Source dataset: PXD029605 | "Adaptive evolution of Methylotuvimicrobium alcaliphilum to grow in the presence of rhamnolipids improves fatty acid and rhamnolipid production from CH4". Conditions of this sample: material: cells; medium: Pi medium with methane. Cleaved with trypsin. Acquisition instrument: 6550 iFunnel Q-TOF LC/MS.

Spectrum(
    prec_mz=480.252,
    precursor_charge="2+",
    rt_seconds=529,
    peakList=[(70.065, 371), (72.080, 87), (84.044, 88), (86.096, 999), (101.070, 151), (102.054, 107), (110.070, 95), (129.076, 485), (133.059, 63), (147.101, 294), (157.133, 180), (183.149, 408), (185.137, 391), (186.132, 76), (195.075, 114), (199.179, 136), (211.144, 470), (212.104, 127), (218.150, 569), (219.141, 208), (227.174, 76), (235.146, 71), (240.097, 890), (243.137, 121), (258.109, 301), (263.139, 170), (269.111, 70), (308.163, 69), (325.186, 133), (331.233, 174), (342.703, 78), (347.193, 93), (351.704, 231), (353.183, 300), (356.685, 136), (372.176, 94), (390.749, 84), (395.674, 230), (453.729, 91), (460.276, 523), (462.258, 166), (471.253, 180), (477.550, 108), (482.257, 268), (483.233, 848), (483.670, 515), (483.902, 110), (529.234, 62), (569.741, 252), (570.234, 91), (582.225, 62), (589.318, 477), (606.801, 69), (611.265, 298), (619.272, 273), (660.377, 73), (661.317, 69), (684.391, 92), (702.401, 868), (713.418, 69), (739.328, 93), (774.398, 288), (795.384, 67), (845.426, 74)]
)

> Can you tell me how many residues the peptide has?
Residue count: 8.

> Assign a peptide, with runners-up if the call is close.
EQLEEIAK - very high, 99%

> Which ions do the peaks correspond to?
immonium E-H2O at 84.044 | immonium L/I at 86.096 | immonium Q at 101.070 | a(1) at 102.054 | y(2) at 218.150 | b(2)-H2O at 240.097 | b(2) at 258.109 | y(3) at 331.233 | y(6)-H2O²⁺ at 342.703 | y(6)²⁺ at 351.704 | b(3)-H2O at 353.183 | internal-LEE at 372.176 | y(4) at 460.276 | precursor-H2O²⁺ at 471.253 | y(5) at 589.318 | b(5)-H2O at 611.265 | y(6)-H2O at 684.391 | y(6) at 702.401 | b(7)-H2O at 795.384